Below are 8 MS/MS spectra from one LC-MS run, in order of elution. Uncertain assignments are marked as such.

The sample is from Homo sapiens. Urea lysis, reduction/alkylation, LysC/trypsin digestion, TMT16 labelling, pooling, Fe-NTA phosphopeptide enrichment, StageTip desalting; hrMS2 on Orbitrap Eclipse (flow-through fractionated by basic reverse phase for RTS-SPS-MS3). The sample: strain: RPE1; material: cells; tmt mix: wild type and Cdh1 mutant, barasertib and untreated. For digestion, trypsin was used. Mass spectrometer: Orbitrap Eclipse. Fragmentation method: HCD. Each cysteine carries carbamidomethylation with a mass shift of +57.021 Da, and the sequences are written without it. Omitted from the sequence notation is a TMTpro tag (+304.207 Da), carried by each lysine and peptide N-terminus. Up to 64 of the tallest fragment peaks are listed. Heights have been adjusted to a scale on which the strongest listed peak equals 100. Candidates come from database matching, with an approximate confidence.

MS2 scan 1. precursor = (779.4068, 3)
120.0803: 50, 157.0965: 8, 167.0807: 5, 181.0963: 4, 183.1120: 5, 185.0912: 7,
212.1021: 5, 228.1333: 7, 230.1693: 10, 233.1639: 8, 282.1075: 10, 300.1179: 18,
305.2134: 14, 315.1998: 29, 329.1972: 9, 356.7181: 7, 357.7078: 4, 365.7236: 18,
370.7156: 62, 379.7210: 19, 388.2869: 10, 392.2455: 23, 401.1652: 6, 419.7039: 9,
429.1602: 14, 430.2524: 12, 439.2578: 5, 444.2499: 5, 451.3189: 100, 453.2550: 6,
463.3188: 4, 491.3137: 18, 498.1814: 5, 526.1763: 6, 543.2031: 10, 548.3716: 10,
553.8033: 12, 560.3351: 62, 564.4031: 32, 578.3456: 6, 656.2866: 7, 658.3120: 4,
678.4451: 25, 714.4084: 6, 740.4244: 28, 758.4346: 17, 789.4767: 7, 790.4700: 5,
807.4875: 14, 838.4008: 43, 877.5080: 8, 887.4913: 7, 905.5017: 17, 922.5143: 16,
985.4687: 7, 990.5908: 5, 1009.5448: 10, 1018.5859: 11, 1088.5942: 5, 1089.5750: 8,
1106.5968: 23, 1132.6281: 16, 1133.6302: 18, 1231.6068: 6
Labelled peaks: y1 = 451.3189, y2 = 564.4031, y3 = 678.4451, y4 = 807.4875, y5 = 922.5143, y6 = 1009.5448, y7 = 1106.5968, y7^2 = 553.8033, b1 = 392.2455, b2 = 491.3137, b3 = 658.3120, y4-18 = 789.4767, y7-18 = 1088.5942, y7-17 = 1089.5750, b3-98 = 560.3351, b5-98 = 758.4346, b5-18 = 838.4008, b6-98 = 905.5017, b6-18 = 985.4687, b7-98 = 1018.5859, b8-98 = 1132.6281, a2 = 463.3188, internal-PS-28 = 157.0965, internal-PS-18 = 167.0807, internal-PS = 185.0912, internal-NP = 212.1021, internal-LN = 228.1333, internal-PSD-18 = 282.1075, internal-PSD = 300.1179, internal-PSDE = 429.1602, internal-PSDEN = 543.2031, internal-PSDENL = 656.2866, immonium F = 120.0803, cleaved tag = 305.2134, b8-98 13C = 1133.6302
Best match: SVS(ph)PTFLNPSDENLK (confidence 99%)

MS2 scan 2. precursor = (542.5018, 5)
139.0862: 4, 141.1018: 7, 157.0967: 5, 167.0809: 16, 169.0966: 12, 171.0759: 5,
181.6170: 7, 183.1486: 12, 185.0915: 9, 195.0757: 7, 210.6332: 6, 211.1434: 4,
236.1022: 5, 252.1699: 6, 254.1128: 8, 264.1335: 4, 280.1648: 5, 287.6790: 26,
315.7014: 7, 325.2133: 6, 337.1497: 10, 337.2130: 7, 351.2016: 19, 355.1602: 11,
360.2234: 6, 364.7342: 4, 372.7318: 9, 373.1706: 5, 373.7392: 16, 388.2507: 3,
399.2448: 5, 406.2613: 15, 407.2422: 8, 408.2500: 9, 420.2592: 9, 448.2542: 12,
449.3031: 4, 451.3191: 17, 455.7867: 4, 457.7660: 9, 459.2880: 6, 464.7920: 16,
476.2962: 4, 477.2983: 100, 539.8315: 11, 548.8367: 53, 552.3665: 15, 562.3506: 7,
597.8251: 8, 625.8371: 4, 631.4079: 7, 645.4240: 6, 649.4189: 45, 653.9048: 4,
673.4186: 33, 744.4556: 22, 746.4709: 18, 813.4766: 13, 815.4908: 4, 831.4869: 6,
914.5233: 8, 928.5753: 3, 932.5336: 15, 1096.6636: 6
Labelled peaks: y1 = 451.3191, y2 = 552.3665, y3 = 649.4189, y3^2 = 325.2133, y4 = 746.4709, y4^2 = 373.7392, y8^2 = 597.8251, b1 = 406.2613, b2 = 477.2983, b4 = 673.4186, b5 = 744.4556, b6 = 831.4869, b7 = 932.5336, y3-18 = 631.4079, y4-18^2 = 364.7342, y5-98 = 815.4908, y5-98^2 = 408.2500, y6-98 = 928.5753, y6-98^2 = 464.7920, y8-98 = 1096.6636, y8-98^2 = 548.8367, y10-98^2 = 653.9048, b2-18 = 459.2880, b6-18 = 813.4766, b7-18 = 914.5233, a2 = 449.3031, a4 = 645.4240, internal-AP-28 = 141.1018, internal-PS-28 = 157.0967, internal-PS-18 = 167.0809, internal-AP = 169.0966, internal-PI-28 = 183.1486, internal-PS = 185.0915, internal-PI = 211.1434, internal-STPS = 373.1706
Best match: TAPVASTPSSTPIPALS(ph)PPTK (confidence 99%)

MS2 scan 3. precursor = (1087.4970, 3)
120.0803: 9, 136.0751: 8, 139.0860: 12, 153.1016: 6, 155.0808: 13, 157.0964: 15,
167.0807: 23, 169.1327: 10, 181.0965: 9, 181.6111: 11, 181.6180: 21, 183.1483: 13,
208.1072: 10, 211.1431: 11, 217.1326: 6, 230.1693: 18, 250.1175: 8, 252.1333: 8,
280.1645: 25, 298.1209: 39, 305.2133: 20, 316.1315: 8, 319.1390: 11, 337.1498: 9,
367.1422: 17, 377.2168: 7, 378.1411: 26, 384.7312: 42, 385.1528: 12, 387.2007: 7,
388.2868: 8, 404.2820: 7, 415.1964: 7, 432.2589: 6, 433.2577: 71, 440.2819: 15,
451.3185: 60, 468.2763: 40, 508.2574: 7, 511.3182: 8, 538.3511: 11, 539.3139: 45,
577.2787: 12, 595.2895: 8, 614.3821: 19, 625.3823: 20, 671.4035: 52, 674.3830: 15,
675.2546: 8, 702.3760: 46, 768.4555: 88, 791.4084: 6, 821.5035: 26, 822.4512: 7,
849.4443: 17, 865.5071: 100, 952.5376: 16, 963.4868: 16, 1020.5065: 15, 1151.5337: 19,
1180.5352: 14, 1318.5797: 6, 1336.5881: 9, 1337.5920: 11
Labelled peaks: y1 = 451.3185, y2 = 614.3821, y3 = 671.4035, y4 = 768.4555, y4^2 = 384.7312, y5 = 865.5071, y5^2 = 433.2577, y6 = 952.5376, b1 = 468.2763, b2 = 539.3139, b3 = 702.3760, b4 = 849.4443, b5 = 963.4868, b6 = 1020.5065, b7 = 1180.5352, b9-98 = 1336.5881, a1 = 440.2819, a2 = 511.3182, a3 = 674.3830, internal-PG = 155.0808, internal-PL-28 = 183.1483, internal-PL = 211.1431, internal-PPG = 252.1333, internal-PMS-18 = 298.1209, internal-PMS = 316.1315, internal-FNG = 319.1390, internal-PLS(ph) = 378.1411, internal-PPGY = 415.1964, immonium F = 120.0803, immonium Y = 136.0751, cleaved tag = 305.2133, b9-98 13C = 1337.5920
Best match: YAYFNGCSS(ph)PTAPLS(ph)PMSPPGYK (confidence 65%); alternatively YAYFNGCS(ph)SPTAPLS(ph)PMSPPGYK (confidence 15%); alternatively YAYFNGCSSPT(ph)APLS(ph)PMSPPGYK (confidence 10%); alternatively YAYFNGCSS(ph)PT(ph)APLSPMSPPGYK (confidence 5%)

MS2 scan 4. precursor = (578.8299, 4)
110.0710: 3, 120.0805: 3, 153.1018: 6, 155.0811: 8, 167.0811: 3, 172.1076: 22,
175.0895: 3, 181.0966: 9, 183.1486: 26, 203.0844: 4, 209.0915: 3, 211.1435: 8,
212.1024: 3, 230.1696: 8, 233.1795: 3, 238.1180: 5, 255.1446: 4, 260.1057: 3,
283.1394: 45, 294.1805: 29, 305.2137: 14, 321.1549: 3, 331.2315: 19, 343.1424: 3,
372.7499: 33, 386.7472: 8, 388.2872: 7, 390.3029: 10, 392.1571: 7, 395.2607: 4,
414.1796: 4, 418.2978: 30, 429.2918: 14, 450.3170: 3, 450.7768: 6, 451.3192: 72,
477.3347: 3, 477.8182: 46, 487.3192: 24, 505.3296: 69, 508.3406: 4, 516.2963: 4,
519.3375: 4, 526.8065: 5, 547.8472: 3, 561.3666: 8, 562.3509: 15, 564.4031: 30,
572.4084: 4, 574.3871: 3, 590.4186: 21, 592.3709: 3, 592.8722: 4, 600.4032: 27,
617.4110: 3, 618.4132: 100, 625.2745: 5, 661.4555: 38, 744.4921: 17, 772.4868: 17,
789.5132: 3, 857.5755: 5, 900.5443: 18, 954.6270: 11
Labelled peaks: y1 = 451.3192, y2 = 564.4031, y3 = 661.4555, y3^2 = 331.2315, y6^2 = 526.8065, b1 = 418.2978, b2 = 505.3296, b3 = 618.4132, b5 = 772.4868, b6 = 900.5443, y4-98 = 744.4921, y4-98^2 = 372.7499, y5-98 = 857.5755, y5-98^2 = 429.2918, y6-98 = 954.6270, y6-98^2 = 477.8182, y9-98^2 = 592.3709, b2-18 = 487.3192, b3-18 = 600.4032, a1 = 390.3029, a2 = 477.3347, a3 = 590.4186, internal-PG = 155.0811, internal-MA-28 = 175.0895, internal-LP-28 = 183.1486, internal-MA = 203.0844, internal-LP = 211.1435, internal-QM = 260.1057, internal-PGQ = 283.1394, internal-PIT(ph) = 392.1571, internal-PGQM = 414.1796, cleaved tag = 305.2137, y9-98^2 13C = 592.8722
Best match: ISLPGQMAGTPIT(ph)PLK (confidence 99%)

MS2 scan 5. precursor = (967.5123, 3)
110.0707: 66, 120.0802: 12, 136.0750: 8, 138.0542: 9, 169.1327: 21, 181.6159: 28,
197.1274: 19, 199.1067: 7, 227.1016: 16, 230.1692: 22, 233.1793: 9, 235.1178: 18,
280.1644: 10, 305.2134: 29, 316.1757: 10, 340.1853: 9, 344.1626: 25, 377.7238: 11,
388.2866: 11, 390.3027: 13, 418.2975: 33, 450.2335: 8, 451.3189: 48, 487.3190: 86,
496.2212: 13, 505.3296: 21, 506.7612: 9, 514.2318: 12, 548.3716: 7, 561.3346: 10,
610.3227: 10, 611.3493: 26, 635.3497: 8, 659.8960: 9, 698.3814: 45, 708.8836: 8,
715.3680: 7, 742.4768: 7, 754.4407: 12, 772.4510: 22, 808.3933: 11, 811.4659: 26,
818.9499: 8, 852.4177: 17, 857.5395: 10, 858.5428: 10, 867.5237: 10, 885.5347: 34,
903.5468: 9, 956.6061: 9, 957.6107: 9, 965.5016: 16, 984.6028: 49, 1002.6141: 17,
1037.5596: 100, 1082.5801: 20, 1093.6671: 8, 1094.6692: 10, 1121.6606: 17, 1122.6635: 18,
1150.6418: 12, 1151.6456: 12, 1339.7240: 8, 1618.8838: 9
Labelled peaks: y1 = 451.3189, y2 = 611.3493, y3 = 698.3814, y4 = 811.4659, y6 = 1037.5596, y7 = 1150.6418, b1 = 418.2975, b7 = 1082.5801, b8^2 = 610.3227, b2-98 = 487.3190, b5-98 = 772.4510, b5-18 = 852.4177, b6-98 = 885.5347, b6-18 = 965.5016, b7-98 = 984.6028, b8-98 = 1121.6606, b8-98^2 = 561.3346, a1 = 390.3027, internal-PV-28 = 169.1327, internal-PV = 197.1274, internal-PT = 199.1067, internal-PE = 227.1016, internal-HP = 235.1178, internal-LPE = 340.1853, internal-PVM(ox) = 344.1626, internal-PTSLVH = 635.3497, immonium H = 110.0707, cleaved tag = 305.2134, b8-98 13C = 1122.6635, y7 13C = 1151.6456
Best match: LS(ph)PTSLVHPVM(ox)STLPELSCK (confidence 55%); alternatively LSPT(ph)SLVHPVM(ox)STLPELSCK (confidence 35%); alternatively LSPTS(ph)LVHPVM(ox)STLPELSCK (confidence 5%)

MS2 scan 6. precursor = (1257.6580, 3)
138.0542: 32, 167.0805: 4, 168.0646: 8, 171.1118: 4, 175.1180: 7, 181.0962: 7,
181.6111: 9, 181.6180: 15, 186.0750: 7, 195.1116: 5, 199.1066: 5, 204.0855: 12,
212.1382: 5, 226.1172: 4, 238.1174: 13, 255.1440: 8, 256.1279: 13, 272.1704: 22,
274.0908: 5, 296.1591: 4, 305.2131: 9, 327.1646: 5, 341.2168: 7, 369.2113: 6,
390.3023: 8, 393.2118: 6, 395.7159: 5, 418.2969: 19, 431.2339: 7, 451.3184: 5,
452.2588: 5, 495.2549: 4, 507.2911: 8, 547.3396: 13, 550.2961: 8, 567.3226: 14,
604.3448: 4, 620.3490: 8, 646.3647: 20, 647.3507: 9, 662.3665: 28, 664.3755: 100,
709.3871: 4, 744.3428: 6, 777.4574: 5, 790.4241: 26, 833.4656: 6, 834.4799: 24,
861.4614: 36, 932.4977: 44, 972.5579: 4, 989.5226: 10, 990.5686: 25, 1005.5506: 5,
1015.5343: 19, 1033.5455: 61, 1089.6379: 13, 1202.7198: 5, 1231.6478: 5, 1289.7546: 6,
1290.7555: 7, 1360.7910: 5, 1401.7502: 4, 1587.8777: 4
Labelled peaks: y1 = 175.1180, y2 = 272.1704, y5 = 567.3226, y6 = 664.3755, y7 = 777.4574, y8 = 834.4799, y10 = 990.5686, y11 = 1089.6379, y12 = 1202.7198, y13 = 1289.7546, y14 = 1360.7910, b1 = 418.2969, b2 = 547.3396, b3 = 662.3665, b4 = 790.4241, b5 = 861.4614, b6 = 932.4977, b7 = 1033.5455, b9 = 1231.6478, b11 = 1401.7502, y2-17 = 255.1440, y4-18 = 452.2588, y5-17 = 550.2961, y6-18 = 646.3647, y6-17 = 647.3507, y10-18 = 972.5579, y17-98 = 1587.8777, b7-18 = 1015.5343, a1 = 390.3023, a5 = 833.4656, a7 = 1005.5506, internal-GL = 171.1118, internal-TP-18 = 181.0962, internal-PP = 195.1116, internal-TP = 199.1066, internal-PTG-18 = 238.1174, internal-PTG = 256.1279, internal-PPT = 296.1591, internal-PSAA = 327.1646, internal-PTGL = 369.2113, internal-PPPT = 393.2118, cleaved tag = 305.2131, y13 13C = 1290.7555
Best match: LEDQAATPTGLGSLTPSAAGS(ph)TASLVGVGLPPPTPR (confidence 35%); alternatively LEDQAATPTGLGSLTPSAAGST(ph)ASLVGVGLPPPTPR (confidence 25%); alternatively LEDQAATPTGLGSLT(ph)PSAAGSTASLVGVGLPPPTPR (confidence 20%); alternatively LEDQAATPTGLGSLTPS(ph)AAGSTASLVGVGLPPPTPR (confidence 10%)

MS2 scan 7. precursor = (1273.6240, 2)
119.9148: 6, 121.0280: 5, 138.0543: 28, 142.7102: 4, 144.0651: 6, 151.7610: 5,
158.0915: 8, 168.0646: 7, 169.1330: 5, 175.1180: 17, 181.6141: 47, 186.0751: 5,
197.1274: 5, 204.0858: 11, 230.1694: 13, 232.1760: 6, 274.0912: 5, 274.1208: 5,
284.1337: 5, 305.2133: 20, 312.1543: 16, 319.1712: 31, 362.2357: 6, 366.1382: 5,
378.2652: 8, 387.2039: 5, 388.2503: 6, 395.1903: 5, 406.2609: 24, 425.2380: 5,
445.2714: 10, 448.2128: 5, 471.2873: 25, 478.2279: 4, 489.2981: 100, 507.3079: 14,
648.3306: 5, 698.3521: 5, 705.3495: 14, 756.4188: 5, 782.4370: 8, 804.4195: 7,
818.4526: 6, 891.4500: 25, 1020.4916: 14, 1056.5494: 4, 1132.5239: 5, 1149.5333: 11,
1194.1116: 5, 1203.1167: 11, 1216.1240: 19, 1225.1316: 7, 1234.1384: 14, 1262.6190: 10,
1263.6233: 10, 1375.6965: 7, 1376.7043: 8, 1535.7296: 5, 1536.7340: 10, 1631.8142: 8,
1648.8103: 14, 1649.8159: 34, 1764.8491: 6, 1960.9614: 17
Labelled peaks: y1 = 175.1180, y3 = 319.1712, y4 = 448.2128, y6 = 648.3306, y7 = 705.3495, y8 = 804.4195, y9 = 891.4500, y10 = 1020.4916, y11 = 1149.5333, y12 = 1262.6190, y13 = 1375.6965, y14 = 1535.7296, y15 = 1648.8103, b1 = 406.2609, y1-17 = 158.0915, b2-98 = 489.2981, a1 = 378.2652, internal-PV-28 = 169.1330, internal-PV = 197.1274, internal-LC = 274.1208, internal-PVD = 312.1543, internal-LCL = 387.2039, internal-PVDL = 425.2380, internal-PVDLCL = 698.3521, cleaved tag = 305.2133, y12 13C = 1263.6233, y13 13C = 1376.7043
Best match: TT(ph)PVDLCLLEESVGSLEGSR (confidence 95%)

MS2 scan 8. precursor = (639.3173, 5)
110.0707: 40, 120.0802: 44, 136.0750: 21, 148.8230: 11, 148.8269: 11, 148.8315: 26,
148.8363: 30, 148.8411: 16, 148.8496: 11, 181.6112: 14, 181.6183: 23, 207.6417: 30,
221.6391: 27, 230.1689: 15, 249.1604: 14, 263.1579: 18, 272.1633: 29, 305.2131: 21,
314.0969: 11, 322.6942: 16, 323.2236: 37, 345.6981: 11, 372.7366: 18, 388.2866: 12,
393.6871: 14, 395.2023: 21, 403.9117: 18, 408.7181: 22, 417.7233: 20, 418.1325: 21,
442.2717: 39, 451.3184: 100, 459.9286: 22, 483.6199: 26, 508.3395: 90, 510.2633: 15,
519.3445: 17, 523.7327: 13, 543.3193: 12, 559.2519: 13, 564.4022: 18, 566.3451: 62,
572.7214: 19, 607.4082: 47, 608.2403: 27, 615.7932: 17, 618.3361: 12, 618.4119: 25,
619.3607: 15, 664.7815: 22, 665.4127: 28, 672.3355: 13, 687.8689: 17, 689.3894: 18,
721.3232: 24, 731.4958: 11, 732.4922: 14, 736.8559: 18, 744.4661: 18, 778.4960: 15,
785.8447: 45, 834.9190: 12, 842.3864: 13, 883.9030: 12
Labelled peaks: y1 = 451.3184, y2 = 566.3451, y3 = 665.4127, y4 = 778.4960, b7^2 = 572.7214, b8^2 = 608.2403, b9^2 = 664.7815, b10^2 = 721.3232, b11^2 = 785.8447, b12^2 = 842.3864, b7-98^2 = 523.7327, b8-98^2 = 559.2519, b9-98^2 = 615.7932, b10-98^2 = 672.3355, b11-98^2 = 736.8559, b13-18^2 = 883.9030, immonium H = 110.0707, cleaved tag = 305.2131
Best match: GS(ph)S(ph)PDVHALLEITEESDAVLVDK (confidence 90%)